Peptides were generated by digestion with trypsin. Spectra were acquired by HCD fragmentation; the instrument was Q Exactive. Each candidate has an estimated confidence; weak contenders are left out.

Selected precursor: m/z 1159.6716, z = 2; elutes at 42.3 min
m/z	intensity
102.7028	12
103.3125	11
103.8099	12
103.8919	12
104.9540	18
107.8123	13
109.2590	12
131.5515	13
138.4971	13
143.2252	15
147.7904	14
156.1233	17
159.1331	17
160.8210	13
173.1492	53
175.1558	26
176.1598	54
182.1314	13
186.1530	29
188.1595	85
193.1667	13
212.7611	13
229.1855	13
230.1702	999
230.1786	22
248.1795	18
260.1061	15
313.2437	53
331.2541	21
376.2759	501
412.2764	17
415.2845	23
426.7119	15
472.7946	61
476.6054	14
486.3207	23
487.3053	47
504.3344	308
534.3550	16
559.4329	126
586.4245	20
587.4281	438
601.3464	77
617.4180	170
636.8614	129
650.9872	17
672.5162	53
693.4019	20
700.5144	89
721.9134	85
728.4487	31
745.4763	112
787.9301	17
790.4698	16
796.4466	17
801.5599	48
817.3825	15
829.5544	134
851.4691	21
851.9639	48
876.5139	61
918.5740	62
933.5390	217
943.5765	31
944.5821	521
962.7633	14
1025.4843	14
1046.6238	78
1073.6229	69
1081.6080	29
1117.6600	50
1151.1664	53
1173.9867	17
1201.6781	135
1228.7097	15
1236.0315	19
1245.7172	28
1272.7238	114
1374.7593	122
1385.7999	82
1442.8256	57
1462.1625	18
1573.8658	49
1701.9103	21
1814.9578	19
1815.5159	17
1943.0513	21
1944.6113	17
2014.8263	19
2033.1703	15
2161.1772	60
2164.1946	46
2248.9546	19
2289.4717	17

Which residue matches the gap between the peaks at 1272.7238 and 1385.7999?
For a gap of 113.0761, the match is leucine or isoleucine (L/I), with residue mass 113.0841.

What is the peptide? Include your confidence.
[TMT6plex]-K[TMT6plex]IEDEQALGMQLQK[TMT6plex]
Assignment confidence: 99%

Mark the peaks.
[(230.1702, "cleaved tag"), (260.1061, "int. MQ"), (376.2759, "y1"), (486.3207, "y2-H2O"), (487.3053, "y2-NH3"), (504.3344, "y2"), (559.4329, "a1"), (587.4281, "b1"), (617.4180, "y3"), (636.8614, "b7²⁺"), (672.5162, "a2"), (693.4019, "b8²⁺"), (700.5144, "b2"), (721.9134, "b9²⁺"), (728.4487, "y4-NH3"), (745.4763, "y4"), (801.5599, "a3"), (829.5544, "b3"), (851.4691, "b11²⁺"), (876.5139, "y5"), (933.5390, "y6"), (944.5821, "b4"), (1046.6238, "y7"), (1073.6229, "b5"), (1117.6600, "y8"), (1151.1664, "precursor-NH3²⁺"), (1201.6781, "b6"), (1245.7172, "y9"), (1272.7238, "b7"), (1374.7593, "y10"), (1385.7999, "b8"), (1442.8256, "b9"), (1573.8658, "b10"), (1701.9103, "b11"), (1943.0513, "b13")]

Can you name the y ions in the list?
y1, y2, y3, y4, y5, y6, y7, y8, y9 and y10.

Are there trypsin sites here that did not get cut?
1, on the C-terminal side of K1.